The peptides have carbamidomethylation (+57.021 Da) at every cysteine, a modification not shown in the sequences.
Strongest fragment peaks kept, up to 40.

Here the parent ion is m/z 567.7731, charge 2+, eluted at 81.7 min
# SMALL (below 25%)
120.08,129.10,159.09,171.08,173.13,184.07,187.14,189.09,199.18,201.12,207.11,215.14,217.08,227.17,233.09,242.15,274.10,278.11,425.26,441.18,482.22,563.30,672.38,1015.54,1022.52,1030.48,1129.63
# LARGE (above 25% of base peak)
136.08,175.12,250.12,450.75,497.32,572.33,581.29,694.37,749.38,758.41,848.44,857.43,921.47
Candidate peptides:
* NYYLVCFR [99%]
Mods: only the fixed ones
Molecular formula: C53H75N13O13S
Theoretical neutral mass: 1133.5328 Da
Precursor mass error: -1.0 ppm
Explained intensity: 42%
Cleavages seen: 5 of 7
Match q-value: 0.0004
Observed mass: 1133.532 Da
Residues whose order the peaks leave open: N1-Y2, C6-F7
Labelled peaks:
ion	m/z
y1	175.12
y3	482.22
y4	581.29
y5	694.37
y6	857.43
b2	278.11
b3	441.18
a2	250.12
imm. F	120.08
imm. Y	136.08

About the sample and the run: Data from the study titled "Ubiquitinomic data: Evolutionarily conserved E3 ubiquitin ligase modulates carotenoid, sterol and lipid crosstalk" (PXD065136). The biological material was derived from Phaffia rhodozyma. Sample conditions: strain: CBS 6938; genotype: wild type; material: cells; time: 12 h culture; extract: K-ε-GG ubiquitin remnant peptide enrichment. The digestion used trypsin. Run on Q Exactive HF-X, fragmented with HCD.